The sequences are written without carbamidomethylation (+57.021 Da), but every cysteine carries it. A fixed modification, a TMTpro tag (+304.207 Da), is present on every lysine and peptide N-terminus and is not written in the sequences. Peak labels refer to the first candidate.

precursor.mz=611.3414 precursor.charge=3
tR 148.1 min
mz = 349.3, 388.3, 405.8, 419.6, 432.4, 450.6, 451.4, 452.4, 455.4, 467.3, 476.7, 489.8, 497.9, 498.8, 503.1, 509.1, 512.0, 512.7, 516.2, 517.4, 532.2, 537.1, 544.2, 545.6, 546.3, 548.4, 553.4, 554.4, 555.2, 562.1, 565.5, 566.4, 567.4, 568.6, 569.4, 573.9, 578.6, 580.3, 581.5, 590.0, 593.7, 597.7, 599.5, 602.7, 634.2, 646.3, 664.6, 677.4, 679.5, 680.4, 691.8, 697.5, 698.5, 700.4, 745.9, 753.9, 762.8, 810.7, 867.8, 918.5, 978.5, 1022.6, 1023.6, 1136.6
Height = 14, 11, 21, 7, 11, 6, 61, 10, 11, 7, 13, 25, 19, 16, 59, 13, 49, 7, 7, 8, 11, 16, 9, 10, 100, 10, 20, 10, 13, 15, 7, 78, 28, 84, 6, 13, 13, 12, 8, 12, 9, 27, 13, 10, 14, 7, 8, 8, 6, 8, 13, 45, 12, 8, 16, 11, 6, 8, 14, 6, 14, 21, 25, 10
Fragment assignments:
- y1, 451.4
- b6-H2O^2, 503.1
- b6^2, 512.0
- y6^2, 512.7
- y2-H2O, 548.4
- y2, 566.4
- b7-H2O^2 or y7^2, 568.6
- b8^2, 634.2
- y3, 679.5
- b6, 1022.6
- y6, 1023.6
- y7 or b7-NH3, 1136.6
ID: FDEIVNMLDK
Reliability: 0.95
Mods: only the fixed ones
Molecular formula: C70[13C]14H136N14[15N]4O24S
Theoretical neutral mass: 1831.0047 Da
Mass error: -1.3 ppm
Matched intensity: 36%
Bonds covered: 5 of 9
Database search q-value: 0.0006
Protein's organism: Homo sapiens
Neutral mass: 1831.002 Da

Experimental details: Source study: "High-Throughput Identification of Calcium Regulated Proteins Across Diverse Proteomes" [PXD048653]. Sample from Homo sapiens. The sample: strain: HEK293T; material: cell lysate, soluble fraction after heating; treatment: thermal gradient 42-62 °C (PISA); fraction: 3. The peptides come from proteins digested with trypsin. Spectra from Orbitrap Eclipse, fragmentation method CID. Fragment masses are of low resolution, good to about 0.5 m/z.